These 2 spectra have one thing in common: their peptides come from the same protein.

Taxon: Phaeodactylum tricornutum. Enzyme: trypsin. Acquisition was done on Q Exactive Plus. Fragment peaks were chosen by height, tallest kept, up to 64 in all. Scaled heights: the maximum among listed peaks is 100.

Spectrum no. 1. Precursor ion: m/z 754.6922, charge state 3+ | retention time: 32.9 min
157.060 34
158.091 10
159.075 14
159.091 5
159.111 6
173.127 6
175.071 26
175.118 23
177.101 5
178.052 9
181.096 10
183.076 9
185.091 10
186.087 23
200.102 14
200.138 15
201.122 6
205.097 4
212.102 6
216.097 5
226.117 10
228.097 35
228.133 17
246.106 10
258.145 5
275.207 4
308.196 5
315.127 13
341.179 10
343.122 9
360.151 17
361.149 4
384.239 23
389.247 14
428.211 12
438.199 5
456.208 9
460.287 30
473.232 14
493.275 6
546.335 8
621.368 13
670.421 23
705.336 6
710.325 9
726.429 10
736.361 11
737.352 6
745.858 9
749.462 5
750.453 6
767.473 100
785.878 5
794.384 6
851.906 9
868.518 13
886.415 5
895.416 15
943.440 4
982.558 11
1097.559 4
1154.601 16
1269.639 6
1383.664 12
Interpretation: SSANLSDGFNDGDNTPPIANKK (99%)
Labelled peaks: {"767.473": "y7", "228.097": "b3-H2O", "157.060": "b2-H2O", "460.287": "y4", "175.071": "b2", "384.239": "y7 2+", "670.421": "y6", "186.087": "internal AN", "228.133": "internal NL", "360.151": "b4", "1154.601": "y11", "895.416": "y17 2+", "200.138": "internal NL-CO", "159.075": "internal SA", "389.247": "y3", "473.232": "b5", "868.518": "y8", "621.368": "internal PPIANK", "1383.664": "y13", "982.558": "y9", "246.106": "b3", "158.091": "internal AN-CO", "456.208": "b5-NH3", "343.122": "b4-NH3", "851.906": "y16 2+", "201.122": "internal LS", "493.275": "internal PPIAN", "750.453": "y7-NH3", "173.127": "internal LS-CO", "794.384": "y15 2+", "1269.639": "y12", "216.097": "internal NT", "177.101": "internal GF-CO", "886.415": "y17-H2O 2+", "308.196": "internal PPI", "785.878": "y15-NH3 2+", "205.097": "internal GF", "943.440": "y18-NH3 2+", "275.207": "y2"}

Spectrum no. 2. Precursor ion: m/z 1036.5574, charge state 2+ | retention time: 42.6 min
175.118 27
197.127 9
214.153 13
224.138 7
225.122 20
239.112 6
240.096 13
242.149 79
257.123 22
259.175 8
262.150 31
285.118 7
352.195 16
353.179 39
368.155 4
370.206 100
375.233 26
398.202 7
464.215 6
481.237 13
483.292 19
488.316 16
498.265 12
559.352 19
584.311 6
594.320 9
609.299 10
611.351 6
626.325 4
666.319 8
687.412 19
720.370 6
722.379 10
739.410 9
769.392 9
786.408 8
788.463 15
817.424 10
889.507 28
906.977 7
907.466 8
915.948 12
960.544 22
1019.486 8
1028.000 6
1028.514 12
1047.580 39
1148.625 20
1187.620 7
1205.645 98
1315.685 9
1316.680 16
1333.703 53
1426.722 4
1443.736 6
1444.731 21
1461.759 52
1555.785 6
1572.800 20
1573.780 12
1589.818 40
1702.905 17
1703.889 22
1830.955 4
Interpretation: LQQLQQQGTSATTQALLSR (99%)
Labelled peaks: {"370.206": "b3", "1205.645": "y12", "242.149": "b2", "1333.703": "y13", "1461.759": "y14", "1589.818": "y15", "353.179": "b3-NH3", "1047.580": "y10", "262.150": "y2", "889.507": "y8", "175.118": "y1", "375.233": "y3", "257.123": "internal QQ", "960.544": "y9", "1444.731": "y14-NH3", "1148.625": "y11", "225.122": "b2-NH3", "1572.800": "y15-NH3", "559.352": "y5", "483.292": "b4", "687.412": "y6", "1702.905": "y16", "1316.680": "y13-NH3", "352.195": "b3-H2O", "488.316": "y4", "788.463": "y7", "214.153": "a2", "498.265": "internal QQLQ", "722.379": "b6-NH3", "1315.685": "y13-H2O", "594.320": "b5-NH3", "739.410": "b6", "907.466": "b8-NH3", "786.408": "y15-H2O 2+", "906.977": "y17-H2O 2+", "1187.620": "y12-H2O", "224.138": "b2-H2O", "1443.736": "y14-H2O", "611.351": "b5", "1830.955": "y17"}

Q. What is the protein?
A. Uncharacterized protein (PHATRDRAFT_42650, B7FP22).

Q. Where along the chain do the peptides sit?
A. LQQLQQQGTSATTQALLSR (50-68), SSANLSDGFNDGDNTPPIANKK (240-261).

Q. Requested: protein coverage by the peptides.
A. 41 of its 796 residues (5%).